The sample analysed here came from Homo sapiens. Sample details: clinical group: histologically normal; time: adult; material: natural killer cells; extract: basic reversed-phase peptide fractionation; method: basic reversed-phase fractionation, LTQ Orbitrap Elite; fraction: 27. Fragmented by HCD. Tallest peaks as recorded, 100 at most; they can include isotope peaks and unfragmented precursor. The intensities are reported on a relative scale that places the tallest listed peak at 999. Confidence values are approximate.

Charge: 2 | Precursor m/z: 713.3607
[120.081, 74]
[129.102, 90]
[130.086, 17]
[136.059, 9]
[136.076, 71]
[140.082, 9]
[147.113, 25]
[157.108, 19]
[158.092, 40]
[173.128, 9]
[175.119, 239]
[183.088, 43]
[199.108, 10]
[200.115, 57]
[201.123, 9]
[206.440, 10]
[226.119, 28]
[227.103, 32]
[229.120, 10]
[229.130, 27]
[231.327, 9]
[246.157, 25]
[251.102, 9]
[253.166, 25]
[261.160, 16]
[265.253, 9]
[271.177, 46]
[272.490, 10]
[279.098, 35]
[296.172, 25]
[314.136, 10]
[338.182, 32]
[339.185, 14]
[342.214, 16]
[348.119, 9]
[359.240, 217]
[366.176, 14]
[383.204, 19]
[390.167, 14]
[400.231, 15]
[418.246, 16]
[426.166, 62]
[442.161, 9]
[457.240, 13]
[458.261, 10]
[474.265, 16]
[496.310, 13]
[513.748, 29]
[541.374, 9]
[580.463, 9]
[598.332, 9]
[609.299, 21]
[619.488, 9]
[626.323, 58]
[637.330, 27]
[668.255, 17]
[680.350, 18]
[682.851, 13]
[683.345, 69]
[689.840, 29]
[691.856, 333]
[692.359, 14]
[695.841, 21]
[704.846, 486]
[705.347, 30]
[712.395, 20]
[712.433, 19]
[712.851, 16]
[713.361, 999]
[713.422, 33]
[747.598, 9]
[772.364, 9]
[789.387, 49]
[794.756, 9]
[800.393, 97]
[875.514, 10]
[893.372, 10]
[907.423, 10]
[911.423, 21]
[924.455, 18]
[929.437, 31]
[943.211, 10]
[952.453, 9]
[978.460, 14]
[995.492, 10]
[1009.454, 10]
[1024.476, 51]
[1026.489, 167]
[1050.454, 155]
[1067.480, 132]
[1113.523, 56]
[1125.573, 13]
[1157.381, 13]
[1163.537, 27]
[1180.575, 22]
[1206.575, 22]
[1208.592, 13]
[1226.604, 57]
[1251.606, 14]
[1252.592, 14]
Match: [Carbamyl]-RLSPEYYDLAR [firm]
PTMs: carbamylation on the N-terminus
Formula: C63H96N18O20
Calculated mass: 1424.7048 Da
Precursor mass error: +1.4 ppm
Explained intensity: 71%
Backbone bonds with an ion: 10 of 10
Observed mass: 1424.707 Da
Residues the ladder does not order: none
Peaks accounted for: 136.076 = immonium Y; 157.108 = y1-H2O; 158.092 = y1-NH3; 173.128 = LS-CO internal; 175.119 = y1; 199.108 = PE-CO internal; 200.115 = b1; 201.123 = LS internal; 227.103 = PE internal; 229.120 = DL internal; 229.130 = y2-NH3; 246.157 = y2; 251.102 = YD-CO internal; 279.098 = YD internal; 296.172 = b2-NH3; 314.136 = SPE internal; 342.214 = y3-NH3; 359.240 = y3; 383.204 = b3-NH3; 390.167 = PEY internal; 400.231 = b3; 442.161 = YYD internal; 457.240 = y4-NH3; 474.265 = y4; 513.748 = y8²⁺; 598.332 = a5; 609.299 = b5-NH3; 626.323 = b5; 637.330 = y5; 668.255 = PEYYD internal; 704.846 = precursor-NH3²⁺; 705.347 = precursor-NH3²⁺+i; 713.361 = precursor²⁺; 772.364 = b6-NH3; 789.387 = b6; 800.393 = y6; 911.423 = y7-H2O; 924.455 = a7; 929.437 = y7; 952.453 = b7; 1009.454 = y8-NH3; 1026.489 = y8; 1050.454 = b8-NH3; 1067.480 = b8; 1113.523 = y9; 1163.537 = b9-NH3; 1208.592 = y10-H2O; 1226.604 = y10; 1251.606 = b10